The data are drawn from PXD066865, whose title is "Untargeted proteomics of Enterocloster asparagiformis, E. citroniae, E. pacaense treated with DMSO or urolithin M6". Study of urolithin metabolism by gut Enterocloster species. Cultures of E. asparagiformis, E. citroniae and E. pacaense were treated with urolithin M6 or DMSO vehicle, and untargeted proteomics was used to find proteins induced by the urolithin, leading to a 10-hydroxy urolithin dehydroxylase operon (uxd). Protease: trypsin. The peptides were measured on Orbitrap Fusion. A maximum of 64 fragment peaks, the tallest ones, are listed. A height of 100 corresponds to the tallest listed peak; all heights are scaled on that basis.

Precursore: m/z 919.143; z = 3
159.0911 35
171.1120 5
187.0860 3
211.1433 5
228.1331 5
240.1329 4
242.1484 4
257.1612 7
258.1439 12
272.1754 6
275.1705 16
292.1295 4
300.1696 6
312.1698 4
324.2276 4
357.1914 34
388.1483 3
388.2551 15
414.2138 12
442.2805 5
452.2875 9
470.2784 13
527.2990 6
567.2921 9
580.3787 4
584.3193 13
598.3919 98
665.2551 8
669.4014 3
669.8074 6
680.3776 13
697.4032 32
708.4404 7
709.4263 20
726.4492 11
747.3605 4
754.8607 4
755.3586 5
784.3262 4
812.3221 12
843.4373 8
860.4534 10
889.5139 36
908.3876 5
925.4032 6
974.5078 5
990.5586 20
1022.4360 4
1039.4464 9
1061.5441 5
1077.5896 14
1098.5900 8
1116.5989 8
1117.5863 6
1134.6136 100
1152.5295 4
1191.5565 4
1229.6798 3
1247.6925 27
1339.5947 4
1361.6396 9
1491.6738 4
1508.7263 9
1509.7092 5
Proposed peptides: {"AVWLNIYNSADNFLGSTYQPLLQK": "99%"}
Explained intensity: 84%
Bonds covered: 17 of 23
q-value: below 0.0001
Organism: Enterocloster hominis
Measured neutral mass: 2754.407 Da
Order not fixed by the main ion series: A1-V2, Y7-N8, A10-N12, P20-L21, Q23-K24
Fragment matches: 159.0911: imm(W); 171.1120: b2; 211.1433: internal-PL; 228.1331: internal-LN; 242.1484: internal-LQ; 257.1612: y2-H2O; 258.1439: y2-NH3; 272.1754: internal-WL-CO; 275.1705: y2; 292.1295: internal-YQ; 300.1696: internal-WL; 324.2276: internal-PLL; 357.1914: b3; 388.1483: internal-NSAD; 388.2551: y3; 414.2138: internal-WLN; 442.2805: a4; 452.2875: internal-QPLL; 470.2784: b4; 527.2990: internal-WLNI; 567.2921: b5-NH3; 584.3193: b5; 598.3919: y5; 680.3776: b6-NH3; 697.4032: b6; 709.4263: y6-NH3; 726.4492: y6; 843.4373: b7-NH3; 889.5139: y7; 974.5078: b8; 990.5586: y8; 1061.5441: b9; 1077.5896: y9; 1116.5989: y10-H2O; 1117.5863: y10-NH3; 1134.6136: y10; 1229.6798: y11-H2O; 1247.6925: y11; 1361.6396: b12; 1491.6738: b13-NH3; 1508.7263: b13